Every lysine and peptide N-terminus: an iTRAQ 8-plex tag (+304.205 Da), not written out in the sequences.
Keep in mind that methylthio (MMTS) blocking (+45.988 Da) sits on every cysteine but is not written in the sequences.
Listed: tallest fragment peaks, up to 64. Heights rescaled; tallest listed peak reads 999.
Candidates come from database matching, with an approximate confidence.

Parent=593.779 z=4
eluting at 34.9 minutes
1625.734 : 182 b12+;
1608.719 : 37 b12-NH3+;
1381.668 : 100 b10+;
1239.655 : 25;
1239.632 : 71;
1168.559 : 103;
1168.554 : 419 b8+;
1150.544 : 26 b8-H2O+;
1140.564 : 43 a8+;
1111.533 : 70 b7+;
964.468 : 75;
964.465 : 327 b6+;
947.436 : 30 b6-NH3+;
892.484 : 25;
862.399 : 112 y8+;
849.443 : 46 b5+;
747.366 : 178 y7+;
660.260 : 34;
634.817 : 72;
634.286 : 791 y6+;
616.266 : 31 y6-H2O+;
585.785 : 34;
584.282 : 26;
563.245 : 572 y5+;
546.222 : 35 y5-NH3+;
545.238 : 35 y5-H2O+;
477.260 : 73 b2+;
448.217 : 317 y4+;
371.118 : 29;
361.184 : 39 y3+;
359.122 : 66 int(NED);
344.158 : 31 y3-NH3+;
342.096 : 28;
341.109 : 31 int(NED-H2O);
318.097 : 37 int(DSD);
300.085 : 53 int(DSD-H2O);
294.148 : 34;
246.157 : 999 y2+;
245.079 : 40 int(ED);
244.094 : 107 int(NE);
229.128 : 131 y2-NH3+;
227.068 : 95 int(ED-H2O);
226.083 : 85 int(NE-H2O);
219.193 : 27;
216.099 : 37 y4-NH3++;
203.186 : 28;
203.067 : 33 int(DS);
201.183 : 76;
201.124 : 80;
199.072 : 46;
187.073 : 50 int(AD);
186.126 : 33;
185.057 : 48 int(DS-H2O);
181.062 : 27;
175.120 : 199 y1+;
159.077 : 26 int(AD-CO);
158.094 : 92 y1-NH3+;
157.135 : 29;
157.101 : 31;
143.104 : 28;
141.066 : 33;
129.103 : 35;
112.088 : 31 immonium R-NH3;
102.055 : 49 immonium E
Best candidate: GDRSEDFGVNEDLADSDAR (secure)
Modified residues: only the fixed ones
Monoisotopic mass: 2371.0831 Da
Share of listed intensity explained: 85%
Bonds covered: 14 of 18
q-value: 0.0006
Protein's organism: Homo sapiens
Residues whose order the peaks leave open: G1-D2, R3-E5, V9-N10

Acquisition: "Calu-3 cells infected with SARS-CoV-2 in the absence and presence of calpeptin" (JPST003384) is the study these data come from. Sample species: Homo sapiens. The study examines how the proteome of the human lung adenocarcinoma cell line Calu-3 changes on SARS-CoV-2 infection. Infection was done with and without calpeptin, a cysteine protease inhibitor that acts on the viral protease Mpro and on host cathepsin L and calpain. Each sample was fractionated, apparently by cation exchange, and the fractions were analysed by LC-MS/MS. Conditions of this sample: strain: Calu-3; material: cells. Proteins were digested with trypsin. Mass spectrometer: TripleTOF 5600.